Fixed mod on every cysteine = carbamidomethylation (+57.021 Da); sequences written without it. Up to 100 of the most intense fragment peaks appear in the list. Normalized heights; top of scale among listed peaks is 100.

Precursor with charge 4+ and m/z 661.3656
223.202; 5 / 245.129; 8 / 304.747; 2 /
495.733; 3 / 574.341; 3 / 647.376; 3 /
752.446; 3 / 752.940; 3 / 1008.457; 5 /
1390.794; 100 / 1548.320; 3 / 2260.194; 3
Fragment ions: 647.376 (y12++) | 1390.794 (y13) | 752.446 (y14++) | 1008.457 (b10-H2O) | 245.129 (PF internal)
Ranked matches: {"QTTIHGEASTLLPFIYAALAAAARR": "60%"}

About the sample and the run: Species sampled: Nitrososphaera viennensis EN76. The sample: strain: EN76; material: cells; treatment: copper limitation (TETA chelator); time: 13 days; extract: TRIzol protein extract. enzyme=trypsin. What were the spectra measured on? Q Exactive Plus. Note that fragments of known charge are reported as if singly charged.